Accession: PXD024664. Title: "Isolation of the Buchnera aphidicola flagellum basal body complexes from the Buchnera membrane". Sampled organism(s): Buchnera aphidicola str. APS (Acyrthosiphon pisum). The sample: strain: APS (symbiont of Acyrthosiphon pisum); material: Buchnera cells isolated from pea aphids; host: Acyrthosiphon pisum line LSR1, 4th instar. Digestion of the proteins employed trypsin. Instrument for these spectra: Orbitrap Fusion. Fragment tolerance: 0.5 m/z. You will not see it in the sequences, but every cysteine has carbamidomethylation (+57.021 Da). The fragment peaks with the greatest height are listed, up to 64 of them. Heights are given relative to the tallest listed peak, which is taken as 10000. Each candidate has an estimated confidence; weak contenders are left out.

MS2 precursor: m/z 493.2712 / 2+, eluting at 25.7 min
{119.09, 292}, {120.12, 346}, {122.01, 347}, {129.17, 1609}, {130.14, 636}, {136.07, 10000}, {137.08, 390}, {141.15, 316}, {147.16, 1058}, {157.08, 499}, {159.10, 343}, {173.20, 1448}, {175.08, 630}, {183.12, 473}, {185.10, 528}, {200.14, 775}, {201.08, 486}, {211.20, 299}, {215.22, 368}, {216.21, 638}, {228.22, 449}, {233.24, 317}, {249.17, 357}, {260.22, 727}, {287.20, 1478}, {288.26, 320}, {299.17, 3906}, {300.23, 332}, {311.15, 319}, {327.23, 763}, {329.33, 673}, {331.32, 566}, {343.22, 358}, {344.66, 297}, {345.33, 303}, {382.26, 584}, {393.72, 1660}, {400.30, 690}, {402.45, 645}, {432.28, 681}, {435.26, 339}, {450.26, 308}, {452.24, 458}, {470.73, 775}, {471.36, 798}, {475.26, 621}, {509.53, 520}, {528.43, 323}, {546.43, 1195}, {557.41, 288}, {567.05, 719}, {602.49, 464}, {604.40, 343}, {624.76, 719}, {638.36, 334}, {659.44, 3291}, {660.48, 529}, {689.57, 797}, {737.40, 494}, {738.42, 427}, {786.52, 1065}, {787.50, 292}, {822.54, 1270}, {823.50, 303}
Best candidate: YYINTALK
Certainty: 99%
Other contenders: n/a
PTMs: none
Chemical formula: C47H72N10O13
Calculated mass: 984.5280 Da
Error: -0.2 ppm
Share of listed intensity explained: 31%
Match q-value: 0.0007
Protein match: NADH-quinone oxidoreductase subunit C/D (nuoC, P57254)
Location: 393-400
Order taken from the database: none
Fragment assignments: {"147.16": "y1 +K", "260.22": "y2 +L", "331.32": "y3 +A", "432.28": "y4 +T", "546.43": "y5 +N", "659.44": "y6 +I", "822.54": "y7 +Y", "327.23": "b2 +YY", "129.17": "y1-H2O", "528.43": "y5-H2O", "638.36": "b5-NH3", "299.17": "a2", "660.48": "y6 M+1", "823.50": "y7 M+1"}